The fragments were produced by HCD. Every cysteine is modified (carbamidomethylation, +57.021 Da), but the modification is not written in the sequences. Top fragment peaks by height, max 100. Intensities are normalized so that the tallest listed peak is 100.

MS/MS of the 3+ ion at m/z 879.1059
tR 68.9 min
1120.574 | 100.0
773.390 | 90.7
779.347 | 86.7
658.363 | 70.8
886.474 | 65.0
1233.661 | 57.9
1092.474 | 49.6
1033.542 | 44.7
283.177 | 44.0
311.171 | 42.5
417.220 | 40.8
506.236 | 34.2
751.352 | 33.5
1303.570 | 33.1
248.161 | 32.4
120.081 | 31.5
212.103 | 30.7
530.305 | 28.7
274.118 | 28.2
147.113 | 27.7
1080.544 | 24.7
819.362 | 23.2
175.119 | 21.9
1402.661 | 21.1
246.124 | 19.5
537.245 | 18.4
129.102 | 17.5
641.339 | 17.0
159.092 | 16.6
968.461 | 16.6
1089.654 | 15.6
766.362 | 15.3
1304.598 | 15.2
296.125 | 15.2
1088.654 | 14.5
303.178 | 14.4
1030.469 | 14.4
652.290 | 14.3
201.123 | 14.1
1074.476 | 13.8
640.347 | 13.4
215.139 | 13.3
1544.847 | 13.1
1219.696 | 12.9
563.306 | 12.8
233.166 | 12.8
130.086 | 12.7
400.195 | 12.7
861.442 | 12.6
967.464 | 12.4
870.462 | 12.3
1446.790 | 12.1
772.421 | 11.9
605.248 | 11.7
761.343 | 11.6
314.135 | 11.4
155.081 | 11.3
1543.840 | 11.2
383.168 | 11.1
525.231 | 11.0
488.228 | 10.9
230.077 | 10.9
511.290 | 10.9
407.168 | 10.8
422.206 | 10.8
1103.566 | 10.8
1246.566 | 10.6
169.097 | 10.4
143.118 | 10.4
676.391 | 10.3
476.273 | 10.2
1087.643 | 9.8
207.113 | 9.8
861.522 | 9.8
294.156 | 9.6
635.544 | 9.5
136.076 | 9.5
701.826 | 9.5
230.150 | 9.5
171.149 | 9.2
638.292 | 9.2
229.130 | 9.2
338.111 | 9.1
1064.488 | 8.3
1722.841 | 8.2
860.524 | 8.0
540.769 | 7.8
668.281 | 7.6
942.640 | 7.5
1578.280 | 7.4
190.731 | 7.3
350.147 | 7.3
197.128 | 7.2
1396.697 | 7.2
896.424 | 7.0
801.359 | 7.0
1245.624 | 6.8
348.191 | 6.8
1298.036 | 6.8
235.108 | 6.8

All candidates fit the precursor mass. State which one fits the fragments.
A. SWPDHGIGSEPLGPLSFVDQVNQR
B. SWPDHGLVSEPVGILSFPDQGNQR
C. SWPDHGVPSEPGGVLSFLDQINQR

Option C. A count of matched b and y ions gives 4 for A, 4 for B and 17 for C.

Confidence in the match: very high
Peak assignments: 175.119 y1, 303.178 y2, 417.220 y3, 530.305 y4, 658.363 y5, 773.390 y6, 886.474 y7, 1033.542 y8, 1120.574 y9, 1233.661 y10, 772.421 y14 2+, 274.118 b2, 779.347 b7, 1092.474 b10, 1303.570 b13, 652.290 b13 2+, 701.826 b14 2+, 400.195 y3-NH3, 641.339 y5-NH3, 605.248 b5-H2O, 761.343 b7-H2O, 246.124 a2, 751.352 a7, 155.081 int PG, 197.128 int VP, 201.123 int LS, 207.113 int SF-CO, 212.103 int PGG, 235.108 int SF, 294.156 int HGV, 296.125 int PSE-H2O, 311.171 int PGGV, 314.135 int PSE, 348.191 int LSF, 350.147 int PDH, 407.168 int PDHG, 506.236 int PDHGV, 511.290 int PGGVLS, 525.231 int PSEPGG, 120.081 imm F, 159.092 imm W